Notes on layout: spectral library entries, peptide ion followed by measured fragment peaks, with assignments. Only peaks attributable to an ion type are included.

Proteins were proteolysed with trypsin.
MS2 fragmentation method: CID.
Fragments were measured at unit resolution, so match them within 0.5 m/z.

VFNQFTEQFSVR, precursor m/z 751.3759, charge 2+
[
(361.03,446) <y3 or b3>,
(508.11,310) <y4>,
(628.32,965) <y10++>,
(636.07,606) <y5 or b5>,
(720.02,222) <b6-NH3>,
(737.01,260) <b6>,
(742.42,999) <parent-H2O++>,
(765.11,351) <y6>,
(866.19,928) <y7>,
(867.25,440) <y7 isotope>,
(994.17,282) <b8>,
(995.27,227) <b8 isotope>,
(1013.22,549) <y8>,
(1014.11,354) <y8 isotope>,
(1124.25,200) <b9-NH3 or y9-NH3>,
(1141.21,393) <y9>,
(1142.05,251) <y9 isotope>
]
Confidence in the match: high

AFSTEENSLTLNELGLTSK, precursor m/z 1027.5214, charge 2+
[
(505.16,441) <y5>,
(747.25,340) <y7>,
(861.19,888) <y8>,
(862.29,494) <y8 isotope>,
(874.72,311) <y16++>,
(961.24,270) <b9-H2O>,
(974.32,691) <y9>,
(979.25,712) <b9>,
(980.30,482) <b9 isotope>,
(1075.26,999) <y10>,
(1076.37,496) <y10 isotope>,
(1275.32,339) <y12>,
(1276.41,305) <y12 isotope>
]
Confidence in the match: high

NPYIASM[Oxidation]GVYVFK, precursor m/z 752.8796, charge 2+
[
(294.06,445) <y2>,
(356.99,127) <b3-H2O>,
(358.01,139) <b3-NH3>,
(375.03,412) <b3>,
(393.08,332) <y3>,
(471.03,220) <b4-NH3>,
(488.07,493) <b4>,
(542.06,209) <b5-NH3>,
(556.07,912) <y4>,
(557.12,394) <y4 isotope>,
(559.06,255) <b5>,
(647.25,571) <y11++>,
(695.83,626) <y12++>,
(712.13,599) <y6>,
(743.77,694) <parent-H2O++>,
(793.17,110) <b7>,
(932.09,105) <b9-NH3>,
(946.12,487) <y8>,
(949.15,484) <b9>,
(950.15,373) <b9 isotope>,
(1017.22,999) <y9>,
(1112.14,202) <b10>,
(1113.08,130) <b10 isotope>,
(1130.26,223) <y10>,
(1211.24,474) <b11>,
(1212.21,269) <b11 isotope>,
(1358.28,195) <b12>,
(1359.36,106) <b12 isotope>
]
Confidence in the match: high

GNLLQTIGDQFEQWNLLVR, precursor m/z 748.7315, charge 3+
[
(274.05,252) <y2>,
(285.05,159) <b3>,
(387.03,318) <y3>,
(397.98,169) <b4>,
(500.26,235) <y4>,
(526.13,366) <b5>,
(527.11,138) <b5 isotope>,
(614.22,516) <y5>,
(615.08,186) <y5 isotope>,
(658.79,156) <b12++>,
(712.24,125) <a7>,
(723.21,681) <b13++ or b7-NH3>,
(800.20,524) <y6>,
(801.25,290) <y6 isotope>,
(809.11,305) <y13++>,
(815.73,487) <b14++>,
(859.86,999) <y14++>,
(872.77,173) <b15++>,
(914.94,160) <y15-H2O++>,
(920.25,180) <b16-H2O++>,
(923.89,443) <y15++>,
(929.21,675) <b16++>,
(980.36,264) <y16++>,
(985.91,575) <b17++>,
(1035.96,391) <b18++>
]
Confidence in the match: fairly high